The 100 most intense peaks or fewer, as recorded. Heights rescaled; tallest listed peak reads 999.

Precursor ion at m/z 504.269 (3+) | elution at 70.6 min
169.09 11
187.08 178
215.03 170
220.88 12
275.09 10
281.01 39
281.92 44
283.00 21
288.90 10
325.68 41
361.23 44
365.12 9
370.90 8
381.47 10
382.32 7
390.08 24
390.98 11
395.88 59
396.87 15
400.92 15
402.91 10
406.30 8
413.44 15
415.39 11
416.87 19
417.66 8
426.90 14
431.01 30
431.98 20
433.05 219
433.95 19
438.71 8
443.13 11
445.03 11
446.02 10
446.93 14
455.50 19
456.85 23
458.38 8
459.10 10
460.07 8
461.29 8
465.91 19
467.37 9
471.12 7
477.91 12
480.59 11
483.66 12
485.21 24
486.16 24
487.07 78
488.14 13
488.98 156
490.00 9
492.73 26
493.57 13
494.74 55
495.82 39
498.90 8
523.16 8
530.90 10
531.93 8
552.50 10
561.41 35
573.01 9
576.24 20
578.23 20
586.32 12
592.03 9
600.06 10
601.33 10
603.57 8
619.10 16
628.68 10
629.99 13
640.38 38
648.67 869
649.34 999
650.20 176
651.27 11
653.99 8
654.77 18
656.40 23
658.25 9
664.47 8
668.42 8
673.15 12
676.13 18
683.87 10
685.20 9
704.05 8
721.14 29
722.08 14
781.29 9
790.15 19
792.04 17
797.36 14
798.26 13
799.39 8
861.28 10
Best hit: DVPDHLLAFLDQK
Reliability: firm
Modified residues: none
Chemical formula: C69H107N17O21
Theoretical neutral mass: 1509.7827 Da
Share of listed intensity explained: 43%
Bonds covered: 4 of 12
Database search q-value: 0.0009
Observed mass: 1509.785 Da
Residues the ladder does not order: D1-V2, P3-L7, F9-L10, D11-K13
Fragment ions:
| m/z | ion |
|---|---|
| 187.08 | a2 |
| 215.03 | b2 |
| 325.68 | y5²⁺ |
| 361.23 | y6²⁺ |
| 390.08 | y3 |
| 395.88 | b7²⁺ |
| 433.05 | y11³⁺ |
| 485.21 | y4-H2O |
| 486.16 | y4-NH3 |
| 561.41 | b10²⁺ |
| 649.34 | y11²⁺ |
| 721.14 | y6 |
| 722.08 | y6 13C |

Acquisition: Digestion: trypsin. Tandem mass spectra were obtained by CID. Fragment tolerance: 0.5 m/z.